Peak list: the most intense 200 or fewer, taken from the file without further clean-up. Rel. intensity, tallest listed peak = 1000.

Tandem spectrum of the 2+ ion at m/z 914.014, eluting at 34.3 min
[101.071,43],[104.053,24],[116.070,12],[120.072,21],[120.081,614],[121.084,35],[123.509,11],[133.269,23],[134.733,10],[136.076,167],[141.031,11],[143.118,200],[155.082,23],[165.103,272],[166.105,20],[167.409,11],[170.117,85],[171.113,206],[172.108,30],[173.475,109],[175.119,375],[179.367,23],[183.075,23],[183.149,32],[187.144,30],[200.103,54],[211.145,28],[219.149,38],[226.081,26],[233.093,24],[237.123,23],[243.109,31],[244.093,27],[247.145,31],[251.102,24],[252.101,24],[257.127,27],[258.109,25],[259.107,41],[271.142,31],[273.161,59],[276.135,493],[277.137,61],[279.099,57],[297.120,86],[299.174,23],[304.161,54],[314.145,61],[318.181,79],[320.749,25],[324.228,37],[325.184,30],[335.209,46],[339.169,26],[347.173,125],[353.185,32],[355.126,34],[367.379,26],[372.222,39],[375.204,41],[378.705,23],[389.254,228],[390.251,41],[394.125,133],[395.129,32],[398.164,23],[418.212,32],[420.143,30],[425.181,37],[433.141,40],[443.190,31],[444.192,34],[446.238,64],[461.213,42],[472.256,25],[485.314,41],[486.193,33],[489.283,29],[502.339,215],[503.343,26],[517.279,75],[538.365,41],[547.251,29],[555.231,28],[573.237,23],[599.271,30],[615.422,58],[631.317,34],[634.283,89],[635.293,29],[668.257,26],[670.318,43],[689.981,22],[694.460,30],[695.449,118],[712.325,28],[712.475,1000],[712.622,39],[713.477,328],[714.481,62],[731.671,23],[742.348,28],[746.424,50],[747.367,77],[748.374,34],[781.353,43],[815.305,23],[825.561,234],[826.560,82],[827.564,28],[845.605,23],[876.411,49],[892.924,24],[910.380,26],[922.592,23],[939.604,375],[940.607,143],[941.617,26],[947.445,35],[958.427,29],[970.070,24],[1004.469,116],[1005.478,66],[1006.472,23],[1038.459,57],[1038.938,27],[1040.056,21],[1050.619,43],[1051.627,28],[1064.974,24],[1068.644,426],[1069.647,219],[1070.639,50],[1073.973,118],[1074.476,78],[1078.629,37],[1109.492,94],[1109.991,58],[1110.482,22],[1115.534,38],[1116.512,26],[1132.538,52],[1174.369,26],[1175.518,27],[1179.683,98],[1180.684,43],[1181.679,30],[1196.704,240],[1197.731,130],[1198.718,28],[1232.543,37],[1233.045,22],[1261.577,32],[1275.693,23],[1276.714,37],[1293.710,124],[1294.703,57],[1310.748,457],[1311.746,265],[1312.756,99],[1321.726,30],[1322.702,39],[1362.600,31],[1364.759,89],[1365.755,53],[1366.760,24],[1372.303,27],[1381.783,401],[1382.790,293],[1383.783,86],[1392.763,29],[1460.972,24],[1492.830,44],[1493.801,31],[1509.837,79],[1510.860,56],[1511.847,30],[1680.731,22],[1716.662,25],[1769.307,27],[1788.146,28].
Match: AVFQANQENLPILK[hydroxyisobutyryl]R
Probability correct: 90%
Mods: hydroxyisobutyrylation on K14
Elemental formula: C82H135N23O24
Calculated monoisotopic mass: 1826.0050 Da
Share of listed intensity explained: 67%
Backbone bonds with an ion: 13 of 14
Source protein: Sodium/potassium-transporting ATPase subunit alpha-1 (Atp1a1, Q8VDN2)
Protein's organism: Mus musculus
Observed mass: 1826.013 Da
Ion assignments:
y1: 175.119
y2: 389.254
y3: 502.339
y4: 615.422
y5: 712.475
y6: 825.561
y7: 939.604
y8: 1068.644
y9: 1196.704
y10: 1310.748
y11: 1381.783
y12: 1509.837
b2: 171.113
b3: 318.181
b4: 446.238
b5: 517.279
b6: 631.317
y2-NH3: 372.222
y3-NH3: 485.314
y5-NH3: 695.449
y8-H2O: 1050.619
y9-NH3: 1179.683
y10-NH3: 1293.710
y11-NH3: 1364.759
y12-NH3: 1492.830
y12-H2O++: 746.424
b7-NH3: 742.348
a2: 143.118
a5: 489.283
int(QA-CO): 172.108
int(LP-CO): 183.149
int(QA): 200.103
int(LP): 211.145
int(VF-CO): 219.149
int(EN-H2O): 226.081
int(NQ): 243.109
int(EN): 244.093
int(VF): 247.145
int(QE): 258.109
int(FQ): 276.135
int(QAN): 314.145
int(LPI): 324.228
int(FQA): 347.173
int(VFQ): 375.204
int(ANQE): 443.190
int(FQAN): 461.213
int(NQEN): 486.193
int(PILK[hydroxyisobutyryl]): 538.365
Imm-Q: 101.071
Imm-F: 120.081
Imm-F 13C: 121.084
int(FQ) 13C: 277.137
y3 13C: 503.343
y5 13C: 713.477
y5 13C2: 714.481
y6 13C: 826.560
y6 13C2: 827.564
y7 13C: 940.607
y7 13C2: 941.617
y8-H2O 13C: 1051.627
y8 13C: 1069.647
y9-NH3 13C: 1180.684
y9-NH3 13C2: 1181.679
y10-NH3 13C: 1294.703
y10 13C: 1311.746
y10 13C2: 1312.756
y11-NH3 13C: 1365.755
y11-NH3 13C2: 1366.760
y11 13C: 1382.790
y11 13C2: 1383.783

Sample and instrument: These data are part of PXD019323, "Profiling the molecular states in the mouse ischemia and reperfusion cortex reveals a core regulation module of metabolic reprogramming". The sample comes from Mus musculus. Protease: trypsin. Spectra were recorded on Q Exactive Plus using HCD fragmentation.